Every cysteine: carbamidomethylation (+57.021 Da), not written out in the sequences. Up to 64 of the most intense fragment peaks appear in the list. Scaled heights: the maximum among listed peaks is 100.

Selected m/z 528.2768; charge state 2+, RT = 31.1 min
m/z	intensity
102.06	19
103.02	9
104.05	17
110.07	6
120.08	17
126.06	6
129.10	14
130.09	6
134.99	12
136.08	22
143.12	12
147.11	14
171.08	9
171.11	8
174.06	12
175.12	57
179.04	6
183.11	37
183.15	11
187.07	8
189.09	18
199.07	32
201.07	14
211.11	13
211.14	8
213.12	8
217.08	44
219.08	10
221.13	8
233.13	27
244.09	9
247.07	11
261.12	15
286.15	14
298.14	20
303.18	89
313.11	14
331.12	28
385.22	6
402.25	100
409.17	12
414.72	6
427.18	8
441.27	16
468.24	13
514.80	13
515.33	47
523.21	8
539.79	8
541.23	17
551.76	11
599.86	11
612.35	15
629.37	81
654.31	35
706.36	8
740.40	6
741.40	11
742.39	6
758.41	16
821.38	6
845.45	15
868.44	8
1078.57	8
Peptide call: [Gln->pyro-Glu]-QVSENLVQR
P(correct): 99%
Modifications: cyclisation to pyroglutamate on the N-terminus | Elemental formula: C44H74N14O16 | Theoretical neutral mass: 1054.5407 Da | Intensity explained: 65% | Backbone bonds with an ion: 7 of 8 | Protein: Breast cancer anti-estrogen resistance protein 3 (BCAR3, O75815) | Location: 162-170 | Organism: Homo sapiens | Observed mass: 1054.539 Da | Order taken from the database: Q1-V2
Peak labels:
102.06 → immonium E
175.12 → y1
183.11 → a2
189.09 → internal SE-CO
199.07 → internal SE-H2O
211.11 → b2
217.08 → internal SE
244.09 → internal EN
286.15 → y2-NH3
298.14 → b3
303.18 → y2
313.11 → internal SEN-H2O
331.12 → internal SEN
385.22 → y3-NH3
402.25 → y3
409.17 → b4-H2O
414.72 → y7-NH3^2
427.18 → b4
515.33 → y4
523.21 → b5-H2O
541.23 → b5
612.35 → y5-NH3
629.37 → y5
654.31 → b6
758.41 → y6
845.45 → y7

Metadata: The sample derives from Homo sapiens. The sample: strain: HUVEC; material: endothelial cell lysate immunoprecipitate; genotype: p130Cas 15F mutant overexpression; treatment: VEGF; time: 10 min; extract: p130Cas IP; method: nanoLC-MS/MS Q Exactive, label-free DDA. Protease used: trypsin. Fragmented using HCD.